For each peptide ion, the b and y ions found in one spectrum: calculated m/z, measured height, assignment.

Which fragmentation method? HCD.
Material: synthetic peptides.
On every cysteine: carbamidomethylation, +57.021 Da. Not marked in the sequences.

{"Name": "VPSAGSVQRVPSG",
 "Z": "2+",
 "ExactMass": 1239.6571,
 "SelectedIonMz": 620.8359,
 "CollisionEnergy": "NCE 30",
 "masses": [571.302,886.474,1044.543,260.124,957.511,197.128,441.743,643.352,829.453,981.548,742.421,882.479,284.160,355.198,491.277,1141.596,515.294,359.193,499.251,583.320,412.219,522.775,539.804,598.320],
 "heights": [100,25,24,21,11,8,8,8,7,7,6,6,5,5,5,4,3,2,2,2,1,1,1,1],
 "ion": ["y12 2+","y9","y11","y3","y10","b2","b9 2+","y6","y8","b10","y7","b9","b3","b4","b10 2+","y12","y5","y4","b6","b12 2+","b5","y11 2+","b11 2+","b7"]}

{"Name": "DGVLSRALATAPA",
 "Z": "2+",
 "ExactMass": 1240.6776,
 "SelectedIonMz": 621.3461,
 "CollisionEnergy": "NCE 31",
 "masses": [187.108,1055.584,258.145,984.547,883.500,272.124,812.462,699.378,970.568,492.777,857.484,385.208,442.253,628.341],
 "heights": [100,48,9,9,7,6,6,3,3,2,2,1,1,1],
 "ion": ["y2","b11","y3","b10","b9","b3","b8","b7","y10","b10 2+","y9","b4","b9 2+","b6"]}

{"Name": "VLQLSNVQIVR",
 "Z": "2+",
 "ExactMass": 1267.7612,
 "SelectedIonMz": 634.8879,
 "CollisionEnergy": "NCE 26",
 "masses": [815.473,928.557,341.218,528.812,1056.616,213.160,515.330,728.441,274.187,387.271,585.354,175.119,614.398,454.302,754.446,541.334,655.377,882.504,995.588,408.240,1094.657,1169.700,464.782],
 "heights": [100,86,79,53,49,37,36,29,18,17,17,16,15,14,6,5,3,3,3,2,2,2,1],
 "ion": ["y7","y8","b3","y9 2+","y9","b2","y4","y6","y2","y3","y10 2+","y1","y5","b4","b7","b5","b6","b8","b9","y7 2+","b10","y10","y8 2+"]}

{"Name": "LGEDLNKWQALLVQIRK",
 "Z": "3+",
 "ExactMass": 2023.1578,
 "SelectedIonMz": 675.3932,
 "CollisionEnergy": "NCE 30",
 "masses": [756.509,643.425,956.044,940.630,748.957,869.593,544.357,863.012,927.533,171.113,578.293,627.888,805.499,1155.579,770.404,1068.689,300.155,415.182,1254.768,147.113,435.300,470.819,322.216,416.298,634.835,691.377,1268.663,378.758,740.912,303.214],
 "heights": [100,98,73,63,56,54,49,43,39,34,28,26,24,24,23,23,19,19,17,16,16,15,13,11,11,11,9,8,8,7],
 "ion": ["y6","y5","y16 2+","y8","y12 2+","y7","y4","y14 2+","y15 2+","b2","b10 2+","y10 2+","y13 2+","b10","b7","y9","b3","b4","y10","y1","y7 2+","y8 2+","y5 2+","y3","b11 2+","b12 2+","b11","y6 2+","b13 2+","y2"]}

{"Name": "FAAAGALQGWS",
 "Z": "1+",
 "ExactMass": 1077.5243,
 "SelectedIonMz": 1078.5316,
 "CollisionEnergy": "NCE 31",
 "masses": [489.246,418.208,602.330,290.150,477.209,787.410,292.129,361.187,219.113,590.293,730.388,973.489,349.151,860.426],
 "heights": [100,58,37,33,20,19,16,13,12,12,11,6,5,5],
 "ion": ["b6","b5","b7","b3","y4","b9","y2","b4","b2","y5","b8","b10","y3","y9"]}

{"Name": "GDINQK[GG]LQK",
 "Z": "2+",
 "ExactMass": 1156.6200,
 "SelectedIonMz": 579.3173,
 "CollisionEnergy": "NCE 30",
 "masses": [872.495,147.113,275.171,630.393,758.452,388.255,493.293,286.140,436.751,550.807,883.463,1011.522,528.241,770.379,985.579,400.183,173.056],
 "heights": [100,76,68,43,39,29,24,19,19,16,15,12,10,10,10,9,7],
 "ion": ["y6","y1","y2","y4","y5","y3","y7 2+","b3","y6 2+","y8 2+","b7","b8","b5","b6","y7","b4","b2"]}